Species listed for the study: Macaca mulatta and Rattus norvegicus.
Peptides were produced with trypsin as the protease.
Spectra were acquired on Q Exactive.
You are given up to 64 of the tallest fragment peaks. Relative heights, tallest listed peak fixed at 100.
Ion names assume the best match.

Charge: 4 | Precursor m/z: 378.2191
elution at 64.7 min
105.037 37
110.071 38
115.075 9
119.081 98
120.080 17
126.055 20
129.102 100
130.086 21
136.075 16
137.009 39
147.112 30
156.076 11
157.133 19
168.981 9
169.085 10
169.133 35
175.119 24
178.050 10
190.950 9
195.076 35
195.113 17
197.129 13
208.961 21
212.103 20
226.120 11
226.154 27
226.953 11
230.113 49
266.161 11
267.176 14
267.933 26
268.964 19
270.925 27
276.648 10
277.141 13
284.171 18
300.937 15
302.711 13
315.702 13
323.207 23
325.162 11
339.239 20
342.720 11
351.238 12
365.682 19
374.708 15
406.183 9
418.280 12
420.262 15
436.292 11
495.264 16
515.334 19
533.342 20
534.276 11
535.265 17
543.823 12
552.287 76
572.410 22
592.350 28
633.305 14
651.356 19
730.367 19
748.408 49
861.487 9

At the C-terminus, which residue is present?
Residue: lysine (K).

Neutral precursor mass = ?
By the relation M = (m/z − 1.00728) × 4, M is 1508.847 Da.

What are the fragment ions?
129.102 -> y1-18; 552.287 -> y5; 748.408 -> y7; 230.113 -> b2; 110.071 -> imm. H; 147.112 -> y1; 592.350 -> y11^2; 323.207 -> int(PPK); 130.086 -> y1-17; 533.342 -> int(PPPKL); 339.239 -> int(PKL); 212.103 -> b2-18; 651.356 -> y6; 284.171 -> y2; 535.265 -> y5-17; 495.264 -> y4; 420.262 -> int(PPPK); 374.708 -> y7^2; 543.823 -> y10^2; 266.161 -> y2-18; 436.292 -> int(PPKL); 276.648 -> y5^2; 406.183 -> int(GPNH); 861.487 -> y8

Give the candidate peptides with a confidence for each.
TQPPPKLPVGPNHK [very high, 99%]

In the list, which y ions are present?
y1, y2, y4, y5, y6, y7, y8, y10 and y11.

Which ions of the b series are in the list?
b2.

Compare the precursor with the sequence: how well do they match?
The m/z should be 378.2189 in theory, so the error is +0.6 ppm.

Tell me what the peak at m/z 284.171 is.
The signal at m/z 284.171 corresponds to y2, namely the last 2 residues (HK), charge 1+.